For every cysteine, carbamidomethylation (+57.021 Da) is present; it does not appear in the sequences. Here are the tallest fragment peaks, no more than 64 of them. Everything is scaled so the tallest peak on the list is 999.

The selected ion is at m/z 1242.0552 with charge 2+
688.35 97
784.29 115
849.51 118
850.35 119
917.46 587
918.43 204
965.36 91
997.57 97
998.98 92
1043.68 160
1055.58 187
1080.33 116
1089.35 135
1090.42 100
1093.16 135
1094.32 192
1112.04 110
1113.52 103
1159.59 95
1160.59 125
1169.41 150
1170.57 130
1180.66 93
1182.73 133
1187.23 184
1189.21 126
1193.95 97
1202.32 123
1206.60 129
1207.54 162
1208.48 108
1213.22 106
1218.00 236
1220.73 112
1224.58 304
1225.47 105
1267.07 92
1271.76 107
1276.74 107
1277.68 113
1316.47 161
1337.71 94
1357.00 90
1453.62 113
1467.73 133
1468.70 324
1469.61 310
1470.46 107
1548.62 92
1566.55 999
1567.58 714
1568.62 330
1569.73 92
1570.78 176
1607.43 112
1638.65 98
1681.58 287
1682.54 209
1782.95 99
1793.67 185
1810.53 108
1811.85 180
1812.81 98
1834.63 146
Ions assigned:
849.51: y6
1207.54: y9
1469.61: y11
1566.55: y12
1681.58: y13
1055.58: y17++
1112.04: y18++
917.46: b8
1276.74: b11
1548.62: y12-H2O
1793.67: y14-NH3
918.43: b8 isotope
1208.48: y9 isotope
1470.46: y11 isotope
1567.58: y12 isotope
1682.54: y13 isotope
Interpretation: YPIVSIEDPFDQDDWEHYSK (0.99)
Mods: none; Molecular formula: C114H155N25O38; Calculated mass: 2482.0965 Da; Bonds covered: 7 of 19; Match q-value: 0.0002; Observed mass: 2482.096 Da

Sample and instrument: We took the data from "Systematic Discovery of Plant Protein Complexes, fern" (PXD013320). The origin of the sample is Ceratopteris richardii. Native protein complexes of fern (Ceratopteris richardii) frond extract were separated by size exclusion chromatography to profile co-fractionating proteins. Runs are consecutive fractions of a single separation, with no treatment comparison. Conditions of this sample: run type: fraction series; material: frond extract; extract: native extract, size exclusion chromatography. The sample was digested using trypsin. Instrument | Orbitrap Fusion. MS2 resolution: low (0.5 m/z tolerance).